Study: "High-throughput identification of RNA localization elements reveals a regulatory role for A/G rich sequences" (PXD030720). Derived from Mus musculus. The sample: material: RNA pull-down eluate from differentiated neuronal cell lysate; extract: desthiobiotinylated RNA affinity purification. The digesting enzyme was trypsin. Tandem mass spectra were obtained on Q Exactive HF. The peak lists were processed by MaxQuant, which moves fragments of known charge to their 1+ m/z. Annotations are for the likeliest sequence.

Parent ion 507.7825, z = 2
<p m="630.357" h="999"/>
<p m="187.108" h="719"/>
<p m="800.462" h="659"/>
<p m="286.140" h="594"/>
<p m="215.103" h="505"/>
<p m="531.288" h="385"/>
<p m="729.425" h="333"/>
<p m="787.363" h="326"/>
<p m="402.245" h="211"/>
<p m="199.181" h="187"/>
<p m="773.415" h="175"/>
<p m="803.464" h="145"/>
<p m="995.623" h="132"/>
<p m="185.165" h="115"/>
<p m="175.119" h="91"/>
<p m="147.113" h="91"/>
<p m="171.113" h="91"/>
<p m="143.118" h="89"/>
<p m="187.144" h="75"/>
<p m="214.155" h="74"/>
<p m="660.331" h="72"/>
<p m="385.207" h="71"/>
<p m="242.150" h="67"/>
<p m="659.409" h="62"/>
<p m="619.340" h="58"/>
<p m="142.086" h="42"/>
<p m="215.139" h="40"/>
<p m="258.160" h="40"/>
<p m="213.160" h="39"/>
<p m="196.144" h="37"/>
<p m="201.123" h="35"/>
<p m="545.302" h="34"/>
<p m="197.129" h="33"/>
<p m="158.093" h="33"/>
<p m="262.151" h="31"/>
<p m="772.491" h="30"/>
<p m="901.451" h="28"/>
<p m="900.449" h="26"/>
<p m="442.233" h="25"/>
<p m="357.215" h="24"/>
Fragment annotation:
| m/z | ion |
|---|---|
| 175.119 | y1 |
| 402.245 | y4 |
| 531.288 | y5 |
| 630.357 | y6 |
| 729.425 | y7 |
| 800.462 | y8 |
| 215.103 | b2 |
| 286.140 | b3 |
| 385.207 | b4 |
| 158.093 | y1-NH3 |
| 187.108 | a2 |
| 357.215 | a4 |
| 143.118 | int. VA-CO |
| 171.113 | int. VA |
Best match: DVAVVEGGLR
Estimated probability: 99%
Close rivals: nothing close
Modifications: none; Calculated monoisotopic mass: 1013.5506 Da; Error: -0.1 ppm; Intensity explained: 70%; Cleavages seen: 6 of 9; Observed mass: 1013.550 Da; Residues whose order the peaks leave open: D1-V2, G7-L9